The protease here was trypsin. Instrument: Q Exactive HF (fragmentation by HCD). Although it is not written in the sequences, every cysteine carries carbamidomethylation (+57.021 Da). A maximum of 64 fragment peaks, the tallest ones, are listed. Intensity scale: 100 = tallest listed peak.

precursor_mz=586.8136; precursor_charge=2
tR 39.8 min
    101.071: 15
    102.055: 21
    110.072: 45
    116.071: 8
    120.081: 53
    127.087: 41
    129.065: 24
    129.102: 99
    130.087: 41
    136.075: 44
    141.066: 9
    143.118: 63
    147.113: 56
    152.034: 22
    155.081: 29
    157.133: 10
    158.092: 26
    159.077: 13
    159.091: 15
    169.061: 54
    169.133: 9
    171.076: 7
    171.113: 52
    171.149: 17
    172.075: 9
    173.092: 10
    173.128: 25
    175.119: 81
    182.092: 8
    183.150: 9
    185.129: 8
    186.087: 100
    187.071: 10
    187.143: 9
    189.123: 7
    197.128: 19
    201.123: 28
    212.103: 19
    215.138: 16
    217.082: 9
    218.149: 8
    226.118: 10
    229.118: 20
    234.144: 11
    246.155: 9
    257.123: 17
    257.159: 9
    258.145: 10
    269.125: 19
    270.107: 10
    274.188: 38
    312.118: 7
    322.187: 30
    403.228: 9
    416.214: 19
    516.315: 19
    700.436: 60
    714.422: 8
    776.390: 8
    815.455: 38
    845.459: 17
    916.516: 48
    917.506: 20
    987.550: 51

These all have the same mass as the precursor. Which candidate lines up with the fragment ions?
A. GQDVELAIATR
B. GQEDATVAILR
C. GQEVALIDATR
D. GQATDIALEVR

Answer: D
Matched ions (b and y): 3 for A, 3 for B, 3 for C and 10 for D.

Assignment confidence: 90%
Ion assignments: 175.12 [y1] | 274.19 [y2] | 403.23 [y3] | 516.32 [y4] | 700.44 [y6] | 815.46 [y7] | 916.52 [y8] | 987.55 [y9] | 186.09 [b2] | 257.12 [b3] | 257.16 [y2-NH3] | 169.06 [b2-NH3] | 158.09 [a2] | 101.07 [Imm-Q] | 102.06 [Imm-E]